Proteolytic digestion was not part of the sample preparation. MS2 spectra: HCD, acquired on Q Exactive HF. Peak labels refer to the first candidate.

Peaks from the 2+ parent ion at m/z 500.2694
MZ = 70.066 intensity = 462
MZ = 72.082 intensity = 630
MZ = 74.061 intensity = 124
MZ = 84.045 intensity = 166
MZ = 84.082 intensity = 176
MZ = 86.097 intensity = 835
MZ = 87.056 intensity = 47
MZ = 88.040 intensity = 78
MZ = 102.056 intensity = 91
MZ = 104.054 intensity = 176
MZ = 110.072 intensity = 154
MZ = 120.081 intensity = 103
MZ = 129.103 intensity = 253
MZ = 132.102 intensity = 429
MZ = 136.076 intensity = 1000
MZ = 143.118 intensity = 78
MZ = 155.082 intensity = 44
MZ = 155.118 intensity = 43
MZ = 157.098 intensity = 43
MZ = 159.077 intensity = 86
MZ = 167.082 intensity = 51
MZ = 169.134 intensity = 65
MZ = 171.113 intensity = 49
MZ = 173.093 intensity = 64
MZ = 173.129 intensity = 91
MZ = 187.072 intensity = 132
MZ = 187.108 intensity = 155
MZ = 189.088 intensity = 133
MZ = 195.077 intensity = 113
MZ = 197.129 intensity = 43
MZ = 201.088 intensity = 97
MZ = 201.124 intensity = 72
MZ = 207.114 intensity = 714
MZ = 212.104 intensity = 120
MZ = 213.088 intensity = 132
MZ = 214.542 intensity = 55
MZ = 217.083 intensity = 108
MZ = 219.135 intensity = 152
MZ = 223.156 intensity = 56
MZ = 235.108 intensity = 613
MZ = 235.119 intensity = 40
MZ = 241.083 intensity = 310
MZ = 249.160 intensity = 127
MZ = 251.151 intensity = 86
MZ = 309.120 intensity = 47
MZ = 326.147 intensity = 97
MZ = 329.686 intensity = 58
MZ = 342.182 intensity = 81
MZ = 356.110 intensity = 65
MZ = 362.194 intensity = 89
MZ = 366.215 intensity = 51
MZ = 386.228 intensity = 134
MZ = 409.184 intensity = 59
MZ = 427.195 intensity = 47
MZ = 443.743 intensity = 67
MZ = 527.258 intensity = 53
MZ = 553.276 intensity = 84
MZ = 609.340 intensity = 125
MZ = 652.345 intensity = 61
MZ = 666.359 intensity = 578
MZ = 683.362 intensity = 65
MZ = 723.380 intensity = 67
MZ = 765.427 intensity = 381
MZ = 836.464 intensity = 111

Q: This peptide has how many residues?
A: 9 residues.

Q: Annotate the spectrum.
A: {"immonium V": 72.082, "immonium T": 74.061, "immonium L/I": 86.097, "int(VG-CO)": 129.103, "y(1)": 132.102, "immonium Y": 136.076, "int(AV-CO)": 143.118, "int(VG)": 157.098, "int(AV)": 171.113, "a(2)": 207.114, "b(2)": 235.108, "y(5)": 609.340, "y(6)": 666.359, "y(7)": 765.427, "y(8)": 836.464}

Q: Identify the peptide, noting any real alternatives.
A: YAVGGYTRL, very high, 99%

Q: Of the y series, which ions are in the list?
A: y1, y5, y6, y7 and y8.

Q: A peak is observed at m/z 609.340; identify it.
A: The peak at m/z 609.340 belongs to y(5), i.e. the last 5 residues (GYTRL), charge 1+.